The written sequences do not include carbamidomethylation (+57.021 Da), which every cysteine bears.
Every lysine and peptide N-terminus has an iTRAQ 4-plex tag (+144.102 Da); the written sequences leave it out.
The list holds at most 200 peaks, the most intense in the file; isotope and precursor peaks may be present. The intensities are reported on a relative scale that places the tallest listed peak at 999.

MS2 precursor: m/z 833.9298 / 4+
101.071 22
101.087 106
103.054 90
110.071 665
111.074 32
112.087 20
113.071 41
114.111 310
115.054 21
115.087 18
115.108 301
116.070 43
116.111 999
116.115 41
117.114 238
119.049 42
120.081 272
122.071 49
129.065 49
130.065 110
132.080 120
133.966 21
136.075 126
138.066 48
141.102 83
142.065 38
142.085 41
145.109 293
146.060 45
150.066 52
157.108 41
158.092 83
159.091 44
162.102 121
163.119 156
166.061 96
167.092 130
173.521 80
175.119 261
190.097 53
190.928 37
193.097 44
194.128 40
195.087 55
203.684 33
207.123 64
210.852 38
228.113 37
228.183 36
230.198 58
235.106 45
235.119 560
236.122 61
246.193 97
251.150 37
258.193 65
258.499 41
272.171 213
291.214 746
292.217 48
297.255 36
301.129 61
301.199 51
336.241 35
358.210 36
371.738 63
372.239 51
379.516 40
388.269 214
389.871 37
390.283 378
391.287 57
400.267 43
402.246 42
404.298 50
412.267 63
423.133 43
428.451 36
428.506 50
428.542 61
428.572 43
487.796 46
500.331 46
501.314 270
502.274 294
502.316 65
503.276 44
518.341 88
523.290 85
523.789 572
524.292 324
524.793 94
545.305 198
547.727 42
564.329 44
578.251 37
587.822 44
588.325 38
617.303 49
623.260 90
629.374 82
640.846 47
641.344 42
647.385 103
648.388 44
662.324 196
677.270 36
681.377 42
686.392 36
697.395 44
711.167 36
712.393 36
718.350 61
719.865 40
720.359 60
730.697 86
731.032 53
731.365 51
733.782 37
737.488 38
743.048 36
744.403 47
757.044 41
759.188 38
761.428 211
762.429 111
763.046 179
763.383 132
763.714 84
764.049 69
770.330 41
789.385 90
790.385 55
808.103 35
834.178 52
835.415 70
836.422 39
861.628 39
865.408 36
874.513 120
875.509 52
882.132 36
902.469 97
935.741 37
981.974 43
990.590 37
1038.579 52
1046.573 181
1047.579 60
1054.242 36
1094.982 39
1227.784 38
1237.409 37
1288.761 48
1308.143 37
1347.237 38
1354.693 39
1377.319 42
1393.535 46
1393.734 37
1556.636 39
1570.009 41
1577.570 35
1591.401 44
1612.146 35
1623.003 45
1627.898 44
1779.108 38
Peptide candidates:
- LATDKNDPHLCDFIETHYLNEQVK (prob. 99%)
Formula: C139[13C]9H230N37[15N]3O45S | Precursor mass error: +0.9 ppm | Bonds covered: 12 of 23 | From protein: Ferritin heavy chain (FTH1, P02794) | Location: 121-144 | Taxon: Homo sapiens | Stretches of unproven order: A2-D4, K5-D7, L10-T16, H17-Y18
Matched peaks: 116.111 (reporter); 291.214 (y1); 110.071 (immonium H); 523.789 (b7++); 235.119 (internal-PH); 390.283 (y2); 524.292 (b7++ isotope); 114.111 (reporter); 115.108 (reporter); 502.274 (internal-DKN); 145.109 (whole tag); 120.081 (immonium F); 501.314 (y3-NH3); 117.114 (reporter); 761.428 (y5); 545.305 (b4); 1046.573 (b7); 763.046 (y17+++); 763.383 (y17+++ isotope); 136.075 (immonium Y); 874.513 (y6); 762.429 (y5 isotope); 647.385 (y4); 524.793 (b7++ 2nd isotope); 623.260 (internal-PHLCD); 518.341 (y3); 730.697 (y16+++); 763.714 (y17+++ 2nd isotope); 629.374 (y4-H2O); 764.049 (y17+++ 3rd isotope); 258.193 (b1); 502.316 (y3-NH3 isotope); 207.123 (internal-PH-CO); 412.267 (b3-H2O); 301.129 (internal-HY); 236.122 (internal-PH isotope); 1047.579 (b7 isotope); 720.359 (b16+++); 230.198 (a1); 391.287 (y2 isotope); 731.032 (y16+++ isotope); 875.509 (y6 isotope); 731.365 (y16+++ 2nd isotope); 617.303 (internal-DKND); 292.217 (y1 isotope); 640.846 (b9++); 744.403 (y5-NH3); 500.331 (y3-H2O); 648.388 (y4 isotope); 587.822 (y8++); 503.276 (internal-DKN isotope); 423.133 (internal-CDF); 641.344 (b9++ isotope); 116.115 (reporter); 770.330 (internal-PHLCDF); 588.325 (y8++ isotope); 251.150 (internal-HL); 111.074 (immonium H isotope); 101.071 (immonium Q)

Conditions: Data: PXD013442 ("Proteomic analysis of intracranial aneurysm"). The material is from Homo sapiens. Conditions of this sample: material: brain vessel tissue; groups in itraq mix: control and three intracranial aneurysm subgroups (pooled). The protein sample was treated with trypsin for digestion. The spectra come from LTQ Orbitrap, and fragmentation was by HCD.